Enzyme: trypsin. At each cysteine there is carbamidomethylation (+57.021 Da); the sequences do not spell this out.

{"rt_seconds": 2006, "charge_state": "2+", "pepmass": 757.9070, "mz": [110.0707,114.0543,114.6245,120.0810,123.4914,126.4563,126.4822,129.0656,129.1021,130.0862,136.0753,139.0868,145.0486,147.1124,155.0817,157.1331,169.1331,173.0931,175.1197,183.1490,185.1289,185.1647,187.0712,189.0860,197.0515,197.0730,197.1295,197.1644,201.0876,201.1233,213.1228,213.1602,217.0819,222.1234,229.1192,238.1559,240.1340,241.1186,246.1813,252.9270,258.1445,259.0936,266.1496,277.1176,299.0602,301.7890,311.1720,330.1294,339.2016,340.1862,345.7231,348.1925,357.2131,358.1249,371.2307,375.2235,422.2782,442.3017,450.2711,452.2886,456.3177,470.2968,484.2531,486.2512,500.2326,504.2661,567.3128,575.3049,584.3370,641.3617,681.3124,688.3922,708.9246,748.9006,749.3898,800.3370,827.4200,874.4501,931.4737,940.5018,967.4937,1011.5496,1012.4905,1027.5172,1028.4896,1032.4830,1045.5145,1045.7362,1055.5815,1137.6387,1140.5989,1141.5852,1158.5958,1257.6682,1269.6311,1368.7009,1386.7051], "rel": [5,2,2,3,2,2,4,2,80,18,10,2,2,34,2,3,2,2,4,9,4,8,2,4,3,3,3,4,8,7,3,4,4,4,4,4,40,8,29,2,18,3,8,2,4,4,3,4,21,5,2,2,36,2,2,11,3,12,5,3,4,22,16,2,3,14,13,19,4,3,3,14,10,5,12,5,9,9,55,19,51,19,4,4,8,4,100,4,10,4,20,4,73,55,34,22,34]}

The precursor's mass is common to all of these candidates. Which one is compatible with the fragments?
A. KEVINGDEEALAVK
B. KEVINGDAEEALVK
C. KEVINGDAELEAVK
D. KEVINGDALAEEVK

It's D: KEVINGDALAEEVK. b and y ions matched: 15 for A, 17 for B, 17 for C and 23 for D.

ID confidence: 0.99
Fragment matches:
y10+ 1045.5145
y1-H2O+ 129.1021
y11+ 1158.5958
y9+ 931.4737
y12+ 1257.6682
b2-H2O+ 240.1340
b3+ 357.2131
y13+ 1386.7051
y1+ 147.1124
b12+ 1269.6311
y2+ 246.1813
b13+ 1368.7009
b4+ 470.2968
b3-H2O+ 339.2016
b11+ 1140.5989
b10+ 1011.5496
y5+ 575.3049
b9+ 940.5018
b2+ 258.1445
y1-NH3+ 130.0862
y6+ 688.3922
y4+ 504.2661
b5-NH3+ 567.3128
a4+ 442.3017
prec-NH3++ 749.3898
y3+ 375.2235
y8+ 874.4501
b8+ 827.4200
y10-NH3+ 1028.4896
internal AE 201.0876
b2-NH3+ 241.1186
internal VI-CO 185.1647
internal EV-CO 201.1233
b3-NH3+ 340.1862
prec-H2O++ 748.9006
b5+ 584.3370
internal EV 229.1192
internal VI 213.1602
internal AL 185.1289
internal AEE 330.1294
internal EE 259.0936
b4-H2O+ 452.2886
internal AL-CO 157.1331
b6+ 641.3617
y4-H2O+ 486.2512
internal DA 187.0712
internal AE-CO 173.0931